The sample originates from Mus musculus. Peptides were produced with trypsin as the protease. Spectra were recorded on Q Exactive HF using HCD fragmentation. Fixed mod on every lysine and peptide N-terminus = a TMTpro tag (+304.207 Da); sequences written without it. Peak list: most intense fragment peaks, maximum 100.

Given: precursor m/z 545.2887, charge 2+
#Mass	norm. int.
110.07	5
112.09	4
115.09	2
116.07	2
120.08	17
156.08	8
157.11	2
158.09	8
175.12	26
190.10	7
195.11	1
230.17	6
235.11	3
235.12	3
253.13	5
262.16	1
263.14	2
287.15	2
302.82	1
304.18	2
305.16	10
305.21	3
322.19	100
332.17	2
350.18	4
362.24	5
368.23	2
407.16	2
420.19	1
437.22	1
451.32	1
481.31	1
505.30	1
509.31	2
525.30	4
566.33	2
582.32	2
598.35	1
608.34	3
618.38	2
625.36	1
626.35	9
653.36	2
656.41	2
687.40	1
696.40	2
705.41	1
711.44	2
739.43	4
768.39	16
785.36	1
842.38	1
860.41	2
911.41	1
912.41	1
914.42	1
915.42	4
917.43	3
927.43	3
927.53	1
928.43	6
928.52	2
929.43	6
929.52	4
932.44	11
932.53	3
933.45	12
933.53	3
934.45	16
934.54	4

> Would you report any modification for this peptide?
None.

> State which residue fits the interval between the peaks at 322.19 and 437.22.
A gap of 115.03 fits aspartate (D), residue mass 115.03.

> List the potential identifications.
GFGSDFR
Conf.: very high

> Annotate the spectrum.
y1+ 175.12, y2+ 322.19, y3+ 437.22, b1+ 362.24, b2+ 509.31, b3+ 566.33, b4+ 653.36, b5+ 768.39, y1-H2O+ 157.11, y1-NH3+ 158.09, y2-H2O+ 304.18, y2-NH3+ 305.16, y3-NH3+ 420.19, a2+ 481.31, a4+ 625.36, internal FGSD 407.16, immonium R-NH3 112.09, immonium F 120.08, tag ion 305.21

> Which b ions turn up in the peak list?
b1, b2, b3, b4 and b5.

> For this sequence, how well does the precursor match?
The computed m/z is 545.2861; the error is therefore +4.9 ppm.

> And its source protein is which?
Beta-hexosaminidase subunit beta (Hexb, P20060), residues 354 to 360.

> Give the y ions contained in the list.
y1, y2 and y3.